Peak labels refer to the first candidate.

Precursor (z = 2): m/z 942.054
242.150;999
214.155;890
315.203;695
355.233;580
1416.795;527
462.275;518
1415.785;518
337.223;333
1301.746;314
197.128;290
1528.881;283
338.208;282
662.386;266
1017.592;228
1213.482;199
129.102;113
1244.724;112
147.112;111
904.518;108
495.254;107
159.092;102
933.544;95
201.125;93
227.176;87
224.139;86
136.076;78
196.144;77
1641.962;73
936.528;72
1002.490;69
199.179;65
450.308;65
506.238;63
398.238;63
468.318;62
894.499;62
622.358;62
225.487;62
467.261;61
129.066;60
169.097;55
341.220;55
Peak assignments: 147.112 y1 +K, 315.203 y3 +PA, 462.275 y4 +F, 662.386 y6 +TV, 904.518 y8 +EL, 1017.592 y9 +L, 1244.724 y12 +GGL, 1301.746 y13 +G, 1415.785 y14 +N, 1528.881 y15 +I, 1641.962 y16 +L, 242.150 b2 +QI, 355.233 b3 +L, 468.318 b4 +I, 129.102 y1-H2O, 201.125 y2-NH3, 224.139 b2-H2O, 337.223 b3-H2O, 338.208 b3-NH3, 450.308 b4-H2O, 622.358 b6-NH3, 214.155 a2, 933.544 p-NH3++, 169.097 internal PA, 199.179 internal IL-CO, 227.176 internal IL, 341.220 internal LIN, 398.238 internal LING, 1416.795 y14 isotope
Matches:
* QILINGGGLLELTVFPAK	99%
Mods: none
Bonds covered: 11 of 17
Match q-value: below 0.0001
Neutral mass: 1882.093 Da

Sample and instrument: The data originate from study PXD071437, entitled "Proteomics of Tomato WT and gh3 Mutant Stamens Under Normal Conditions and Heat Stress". This sample is of Solanum lycopersicum origin. The sample: strain: Micro-Tom; material: stamens from 10 mm floral buds. Proteolysis was carried out with trypsin. Recorded on Q Exactive.